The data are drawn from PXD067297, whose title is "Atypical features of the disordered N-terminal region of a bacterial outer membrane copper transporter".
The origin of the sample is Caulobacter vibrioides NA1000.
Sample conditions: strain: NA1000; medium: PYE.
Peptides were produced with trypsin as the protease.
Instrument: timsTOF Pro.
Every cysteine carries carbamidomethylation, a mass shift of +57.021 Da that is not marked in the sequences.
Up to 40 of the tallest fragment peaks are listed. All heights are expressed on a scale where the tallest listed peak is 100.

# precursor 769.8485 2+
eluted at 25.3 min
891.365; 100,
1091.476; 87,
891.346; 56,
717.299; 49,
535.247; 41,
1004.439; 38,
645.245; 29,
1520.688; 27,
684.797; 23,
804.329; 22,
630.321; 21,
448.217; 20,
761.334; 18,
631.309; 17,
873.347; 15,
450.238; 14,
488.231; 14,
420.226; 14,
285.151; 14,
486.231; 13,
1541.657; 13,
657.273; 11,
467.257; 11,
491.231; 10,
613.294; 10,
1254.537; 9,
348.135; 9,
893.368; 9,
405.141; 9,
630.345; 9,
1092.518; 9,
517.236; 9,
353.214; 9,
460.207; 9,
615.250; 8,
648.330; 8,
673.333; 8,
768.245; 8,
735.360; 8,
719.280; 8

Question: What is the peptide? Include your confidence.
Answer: {"GINYSISSACATSAH": "almost certain, 99%"}

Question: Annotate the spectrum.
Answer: 285.15: b3+, 448.22: b4+, 486.23: y5+, 517.24: b5-H2O+, 535.25: b5+, 630.32: b6-H2O+, 631.31: b6-NH3+, 648.33: b6+, 684.80: y13++, 717.30: y7+, 735.36: b7+, 761.33: precursor-NH3++, 804.33: y8+, 873.35: y9-H2O+, 891.37: y9+, 1004.44: y10+, 1091.48: y11+, 1254.54: y12+

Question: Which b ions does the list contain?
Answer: b3, b4, b5, b6 and b7.

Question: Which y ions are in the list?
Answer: y5, y7, y8, y9, y10, y11, y12 and y13.

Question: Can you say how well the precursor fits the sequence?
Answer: The calculated m/z is 769.8488, so the error is -0.4 ppm.

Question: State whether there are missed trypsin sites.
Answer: It has none.